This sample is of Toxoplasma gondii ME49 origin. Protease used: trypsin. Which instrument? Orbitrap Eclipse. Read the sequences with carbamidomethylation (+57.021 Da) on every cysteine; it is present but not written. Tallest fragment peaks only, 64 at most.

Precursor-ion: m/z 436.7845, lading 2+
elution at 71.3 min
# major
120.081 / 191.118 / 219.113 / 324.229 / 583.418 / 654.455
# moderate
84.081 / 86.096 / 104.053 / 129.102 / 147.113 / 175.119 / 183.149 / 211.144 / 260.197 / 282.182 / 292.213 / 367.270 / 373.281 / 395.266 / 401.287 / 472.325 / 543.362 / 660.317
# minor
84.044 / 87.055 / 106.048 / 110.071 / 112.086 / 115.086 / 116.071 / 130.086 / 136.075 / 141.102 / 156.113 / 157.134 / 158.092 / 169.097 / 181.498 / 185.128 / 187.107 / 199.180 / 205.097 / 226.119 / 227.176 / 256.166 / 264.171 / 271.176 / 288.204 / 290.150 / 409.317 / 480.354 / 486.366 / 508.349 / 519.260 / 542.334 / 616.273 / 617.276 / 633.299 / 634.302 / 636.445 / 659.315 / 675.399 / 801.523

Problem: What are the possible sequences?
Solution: AFAPLLIK, probability 99%

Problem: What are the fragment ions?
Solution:
immonium K-NH3: 84.081
immonium L/I: 86.096
immonium F: 120.081
y1-H2O: 129.102
y1-NH3: 130.086
int(AP-CO): 141.102
y1: 147.113
int(AP): 169.097
int(PL-CO): 183.149
a2: 191.118
int(LL-CO): 199.180
int(PL): 211.144
b2: 219.113
int(LL): 227.176
y2: 260.197
int(APL): 282.182
b3: 290.150
y5++: 292.213
int(PLL): 324.229
y3: 373.281
int(APLL): 395.266
y4: 486.366
y5: 583.418
y6: 654.455
y7: 801.523
Looks chimeric with: DKGFANMAALIR, charge 3, m/z 436.23; its peaks: y1 175.119, y2 288.204, y3 401.287, y4 472.325, b5 519.260, y5 543.362, b6 633.299